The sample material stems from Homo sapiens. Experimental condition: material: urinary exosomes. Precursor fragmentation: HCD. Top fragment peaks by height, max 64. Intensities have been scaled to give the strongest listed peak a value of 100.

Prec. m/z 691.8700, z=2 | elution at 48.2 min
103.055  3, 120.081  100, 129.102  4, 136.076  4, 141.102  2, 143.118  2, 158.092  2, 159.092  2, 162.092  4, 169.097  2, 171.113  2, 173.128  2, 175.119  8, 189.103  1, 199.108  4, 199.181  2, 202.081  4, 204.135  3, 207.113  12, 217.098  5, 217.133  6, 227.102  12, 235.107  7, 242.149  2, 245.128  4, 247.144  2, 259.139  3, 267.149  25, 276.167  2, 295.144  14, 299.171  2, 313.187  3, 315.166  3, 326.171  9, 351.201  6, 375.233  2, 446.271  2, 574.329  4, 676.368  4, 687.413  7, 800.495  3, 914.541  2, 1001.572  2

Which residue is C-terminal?
Arginine, written R.

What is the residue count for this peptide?
Residue count: 12.

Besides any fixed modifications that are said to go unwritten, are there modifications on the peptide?
No.

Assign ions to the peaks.
F immonium (120.08), int. AV-CO (143.12), y1-NH3 (158.09), int. AV (171.11), y1 (175.12), int. SN (202.08), a2 (207.11), b2-H2O (217.10), b2 (235.11), int. IQ (242.15), y2-NH3 (259.14), y2 (276.17), int. QAV (299.17), int. IQA (313.19), int. SNL (315.17), y3 (375.23), y4 (446.27), y5 (574.33), y6 (687.41), y7 (800.50), y8 (914.54), y9 (1001.57)

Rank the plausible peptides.
1) FSFSNLIQAVTR (0.90)

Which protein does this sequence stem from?
Aminopeptidase N (ANPEP, P15144), residues 896 to 907.

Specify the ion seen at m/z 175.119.
m/z: 175.119 | Ion: y1 | Description: the last residue (R), charge 1+

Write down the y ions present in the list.
y1, y2, y3, y4, y5, y6, y7, y8 and y9.

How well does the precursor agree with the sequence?
Computed m/z 691.8750, giving -7.2 ppm error.